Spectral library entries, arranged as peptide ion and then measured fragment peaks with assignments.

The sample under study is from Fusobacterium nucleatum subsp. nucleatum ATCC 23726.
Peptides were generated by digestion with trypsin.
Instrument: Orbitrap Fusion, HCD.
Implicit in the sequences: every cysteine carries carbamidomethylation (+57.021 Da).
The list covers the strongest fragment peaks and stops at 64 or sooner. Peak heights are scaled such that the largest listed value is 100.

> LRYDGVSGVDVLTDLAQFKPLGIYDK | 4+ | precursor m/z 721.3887
* 173.448 : 7
* 173.457 : 11
* 185.165 : 7
* 187.108 : 22 internal-VS
* 200.103 : 6 internal-AQ
* 201.123 : 10 internal-DL-CO
* 205.097 : 6
* 215.103 : 20 internal-VD
* 217.082 : 10 internal-TD
* 229.118 : 12 internal-DL
* 244.129 : 9 y2-H2O+
* 253.166 : 8 b2-NH3+
* 262.140 : 21 y2+
* 268.166 : 6 internal-PLG
* 272.124 : 10 internal-DGV
* 300.156 : 7 internal-DLA
* 312.156 : 10 internal-LTD-H2O
* 318.182 : 8
* 328.187 : 6 internal-DVL
* 330.166 : 28 internal-LTD
* 338.693 : 9
* 353.256 : 6
* 359.156 : 16 internal-DGVS
* 381.225 : 11
* 381.251 : 8 internal-PLGI
* 401.204 : 10 internal-TDLA
* 425.204 : 30 y3+
* 452.263 : 9
* 509.346 : 8
* 531.765 : 6 b10++
* 548.284 : 31 b4+
* 567.291 : 8
* 595.310 : 16 y5+
* 605.305 : 28 b5+
* 640.356 : 9 y11++
* 659.343 : 9 internal-PLGIYD
* 676.379 : 24 a6+
* 680.375 : 7
* 696.900 : 15 y12++
* 704.375 : 41 b6+
* 731.349 : 10
* 754.412 : 12 y13++
* 763.411 : 6 b21+++
* 773.395 : 7 b7-H2O+
* 781.423 : 6
* 787.436 : 10 y7-H2O+
* 791.407 : 21 b7+
* 804.938 : 28 y14++
* 805.445 : 100 y7+
* 820.434 : 17 a8+
* 830.418 : 6 b8-H2O+
* 848.429 : 93 b8+
* 861.479 : 20 y15++
* 895.465 : 6
* 919.502 : 17 a9+
* 933.543 : 24 y8+
* 947.498 : 13 b9+
* 968.526 : 7 y17++
* 1062.525 : 92 b10+
* 1080.611 : 23 y9+
* 1161.594 : 15 b11+
* 1191.645 : 12 y10-NH3+
* 1208.670 : 12 y10+
* 1279.708 : 20 y11+
Probability correct: 0.99

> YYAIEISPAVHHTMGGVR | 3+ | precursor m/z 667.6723
* 157.134 : 18 internal-AI-CO
* 169.097 : 9 internal-PA
* 173.128 : 3 internal-IS-CO
* 173.452 : 8
* 175.119 : 13 y1+
* 185.092 : 3 internal-SP
* 185.128 : 17 internal-AI
* 199.181 : 6
* 201.123 : 8 internal-IS
* 207.113 : 5 internal-YA-CO
* 215.139 : 16 internal-IE-CO
* 227.176 : 8
* 235.108 : 7 internal-YA
* 243.134 : 16 internal-IE
* 256.130 : 12 internal-SPA
* 268.166 : 5 internal-PAV
* 275.126 : 5 internal-HH
* 299.139 : 100 a2+
* 312.156 : 8 internal-EIS-H2O
* 314.172 : 15 internal-AIE
* 327.134 : 54 b2+
* 330.167 : 5 internal-EIS
* 355.198 : 3 internal-SPAV
* 370.187 : 3 y7-H2O++
* 377.231 : 4
* 379.193 : 7 y7++
* 388.231 : 6 y4+
* 398.172 : 28 b3+
* 405.225 : 5 internal-PAVH
* 438.717 : 5 y8-H2O++
* 447.723 : 18 y8++
* 470.207 : 3
* 477.237 : 3 internal-YAIE
* 497.257 : 6 y9++
* 519.271 : 9 y5+
* 532.776 : 3 y10++
* 542.284 : 4 internal-PAVHH
* 572.298 : 4 y11-H2O++
* 581.302 : 37 y11++
* 615.813 : 7 y12-H2O++
* 620.320 : 26 y6+
* 624.818 : 20 y12++
* 681.360 : 7 y13++
* 736.877 : 10 y14-H2O++
* 739.365 : 4 y7-H2O+
* 740.354 : 4 y7-NH3+
* 745.882 : 9 y14++
* 757.379 : 52 y7+
* 767.341 : 12
* 802.425 : 3 y15++
* 837.943 : 3 y16++
* 857.432 : 7
* 877.415 : 3 y8-NH3+
* 894.438 : 50 y8+
* 906.424 : 3
* 993.507 : 10 y9+
* 998.408 : 6
* 1064.544 : 9 y10+
* 1111.494 : 3
* 1144.571 : 4 y11-NH3+
* 1161.596 : 43 y11+
* 1248.628 : 26 y12+
* 1361.710 : 7 y13+
* 1490.756 : 3 y14+
Probability correct: 0.99

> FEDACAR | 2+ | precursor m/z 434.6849
* 102.055 : 5 E immonium
* 110.071 : 5
* 112.087 : 2 R-NH3 immonium
* 115.087 : 1
* 116.071 : 2
* 120.081 : 100 F immonium
* 129.102 : 7
* 130.086 : 3
* 133.043 : 7 C(cam) immonium
* 133.061 : 1
* 136.076 : 6
* 143.118 : 1
* 147.113 : 2
* 158.093 : 4 y1-NH3+
* 159.077 : 2 internal-DA-CO
* 167.093 : 1
* 169.134 : 2
* 173.129 : 11
* 173.446 : 1
* 173.455 : 6
* 175.119 : 15 y1+
* 186.092 : 6
* 187.072 : 1 internal-DA
* 201.124 : 2
* 204.081 : 2 internal-AC-CO
* 204.101 : 2
* 204.135 : 1
* 209.104 : 2
* 212.104 : 1
* 227.067 : 1 internal-ED-H2O
* 229.130 : 5 y2-NH3+
* 231.114 : 1
* 232.075 : 4 internal-AC
* 240.135 : 1
* 245.077 : 1 internal-ED
* 246.156 : 4 y2+
* 249.124 : 21 a2+
* 256.093 : 2
* 266.162 : 1
* 277.119 : 3 b2+
* 284.172 : 2
* 327.130 : 1
* 347.103 : 3 internal-DAC
* 357.215 : 1
* 371.150 : 2
* 371.241 : 3
* 386.215 : 1
* 389.161 : 5 y3-NH3+
* 392.147 : 1 b3+
* 402.211 : 1
* 406.187 : 6 y3+
* 414.235 : 2
* 460.199 : 1 y4-NH3+
* 477.225 : 27 y4+
* 500.284 : 4
* 528.279 : 7
* 531.256 : 1
* 575.227 : 2 y5-NH3+
* 592.252 : 32 y5+
* 594.337 : 2
* 602.291 : 7
* 666.289 : 2
* 703.284 : 4 y6-H2O+
* 721.295 : 16 y6+
Probability correct: 0.99

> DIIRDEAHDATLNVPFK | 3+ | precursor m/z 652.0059
* 173.129 : 19
* 173.454 : 21
* 175.119 : 9
* 197.129 : 9 internal-VP
* 199.181 : 20 internal-II-CO
* 201.124 : 56 a2+
* 203.122 : 27
* 212.103 : 11
* 215.139 : 18 internal-TL
* 217.134 : 31 internal-PF-CO
* 227.176 : 11 internal-II
* 228.135 : 11 internal-LN
* 229.119 : 28 b2+
* 231.116 : 15
* 233.165 : 17
* 234.124 : 14
* 245.129 : 23 internal-PF
* 253.094 : 11 internal-HD
* 261.157 : 13
* 272.161 : 14
* 294.182 : 37 y2+
* 308.172 : 12
* 310.177 : 11
* 311.172 : 9 internal-NVP
* 329.183 : 12 internal-TLN
* 391.235 : 97 y3+
* 392.182 : 15
* 461.742 : 30
* 475.739 : 28 b8++
* 490.304 : 11 y4+
* 497.260 : 9
* 498.304 : 18 b4+
* 516.315 : 15
* 533.253 : 86 b9++
* 568.771 : 49 b10++
* 597.286 : 13
* 610.290 : 100 b11-H2O++
* 613.332 : 43 b5+
* 619.295 : 38 b11++
* 663.347 : 11
* 666.832 : 20 b12-H2O++
* 675.837 : 13 b12++
* 678.360 : 11
* 704.849 : 12
* 710.350 : 13
* 723.854 : 13 b13-H2O++
* 732.859 : 57 b13++
* 742.375 : 45 b6+
* 742.485 : 16
* 754.382 : 12
* 782.394 : 15 b14++
* 785.418 : 33 a7+
* 803.916 : 11
* 813.412 : 86 b7+
* 818.479 : 13 y7+
* 877.452 : 10
* 889.516 : 16 y8+
* 919.431 : 11
* 927.424 : 9
* 950.472 : 13 b8+
* 976.522 : 13
* 1004.542 : 19 y9+
* 1065.498 : 10 b9+
* 1103.551 : 12
Probability correct: 0.99